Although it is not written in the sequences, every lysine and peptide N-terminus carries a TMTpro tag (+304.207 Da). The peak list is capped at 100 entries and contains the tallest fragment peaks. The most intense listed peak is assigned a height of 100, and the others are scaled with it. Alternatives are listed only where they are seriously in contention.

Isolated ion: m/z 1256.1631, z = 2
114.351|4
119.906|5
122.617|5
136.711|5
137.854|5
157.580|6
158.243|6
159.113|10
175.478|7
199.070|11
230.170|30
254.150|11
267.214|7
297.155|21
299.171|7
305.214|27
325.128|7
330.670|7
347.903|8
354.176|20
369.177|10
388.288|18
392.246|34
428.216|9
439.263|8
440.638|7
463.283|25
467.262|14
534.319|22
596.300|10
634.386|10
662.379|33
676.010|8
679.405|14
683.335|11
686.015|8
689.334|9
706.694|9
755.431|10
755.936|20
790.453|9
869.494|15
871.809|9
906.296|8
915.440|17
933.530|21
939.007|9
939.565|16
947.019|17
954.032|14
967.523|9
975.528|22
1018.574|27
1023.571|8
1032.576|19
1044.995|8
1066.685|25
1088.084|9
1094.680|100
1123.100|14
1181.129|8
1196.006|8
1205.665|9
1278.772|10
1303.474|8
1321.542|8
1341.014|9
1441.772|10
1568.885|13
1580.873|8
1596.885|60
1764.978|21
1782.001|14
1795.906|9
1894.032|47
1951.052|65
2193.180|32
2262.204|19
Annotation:
| m/z | ion |
|---|---|
| 915.440 | y(9) |
| 392.246 | b(1) +S |
| 463.283 | b(2) +A |
| 534.319 | b(3) +A |
| 662.379 | b(4) +Q |
| 1094.680 | b(5) +K |
| 1278.772 | b(7) +PS |
| 755.431 | b(10) 2+ +SSG |
| 1596.885 | b(11) +S |
| 1764.978 | b(13) +PA |
| 947.019 | b(14) 2+ +Q |
| 975.528 | b(15) 2+ +G |
| 1088.084 | b(17)-NH3 2+ |
| 1181.129 | b(19)-NH3 2+ |
| 634.386 | a(4) |
| 1066.685 | a(5) |
| 1568.885 | a(11) |
| 297.155 | int(PAQ) |
| 299.171 | int(QGI) |
| 354.176 | int(PAQG) |
| 428.216 | int(QGIE) |
| 467.262 | int(PAQGI) |
| 596.300 | int(PAQGIE) |
| 305.214 | tag ion |
Proposed sequence: SAAQKPSSSGSPAQGIESVD
Confidence in the match: very strong, 99%
Mods: only the fixed ones
Calculated mass: 2510.3110 Da
Precursor mass error: +0.3 ppm
Intensity explained: 44%
Bond coverage: 11 of 19
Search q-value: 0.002
Source protein: Gamma-taxilin (Txlng, Q8BHN1)
Location: 505-524
Residues whose order the peaks leave open: P6-S7, S8-G10, P12-A13, I16-D20

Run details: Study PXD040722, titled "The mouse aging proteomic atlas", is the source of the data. The origin of the sample is Mus musculus. Experimental condition: strain: C57BL/6J; genotype: wild type; mixed in run: ages 6, 15, 24 and 30 months. Proteins were cut into peptides with trypsin. Spectra were acquired on Orbitrap Fusion Lumos.